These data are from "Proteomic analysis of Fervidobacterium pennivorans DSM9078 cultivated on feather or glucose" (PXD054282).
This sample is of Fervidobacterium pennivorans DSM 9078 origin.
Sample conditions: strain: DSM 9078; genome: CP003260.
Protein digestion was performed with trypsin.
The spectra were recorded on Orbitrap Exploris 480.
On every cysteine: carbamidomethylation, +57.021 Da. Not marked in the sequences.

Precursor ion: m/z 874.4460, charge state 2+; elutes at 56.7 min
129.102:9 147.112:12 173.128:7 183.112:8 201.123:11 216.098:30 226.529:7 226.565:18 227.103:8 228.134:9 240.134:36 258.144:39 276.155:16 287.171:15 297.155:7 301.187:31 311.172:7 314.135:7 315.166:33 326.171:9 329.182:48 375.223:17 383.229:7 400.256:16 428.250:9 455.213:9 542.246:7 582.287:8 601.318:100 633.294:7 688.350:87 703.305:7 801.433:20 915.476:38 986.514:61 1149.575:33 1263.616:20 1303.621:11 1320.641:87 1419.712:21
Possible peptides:
1) LSGAVGNYANISPEVEK - 0.99
Modified residues: none | Molecular formula: C76H122N20O27 | Theoretical neutral mass: 1746.8788 Da | Share of listed intensity explained: 93% | Backbone bonds with an ion: 14 of 16 | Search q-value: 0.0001 | Protein: Adenylosuccinate lyase (Ferpe_1988, H9UEU3) | Protein positions: 180-196 | Order not fixed by the main ion series: L1-S2, P13-E14
Fragment annotation:
y1 147.112
y2 276.155
y3 375.223
y5 601.318
y6 688.350
y7 801.433
y8 915.476
y9 986.514
y10 1149.575
y11 1263.616
y12 1320.641
y13 1419.712
b2 201.123
b3 258.144
b4 329.182
b5 428.250
y1-H2O 129.102
y12-NH3 1303.621
b2-H2O 183.112
b3-H2O 240.134
b4-H2O 311.172
b7-NH3 582.287
a2 173.128
a4 301.187
a5 400.256
int SGA 216.098
int PE 227.103
int NI 228.134
int NIS-H2O 297.155
int SPE 314.135
int NIS 315.166
int PEV 326.171
int PEVE 455.213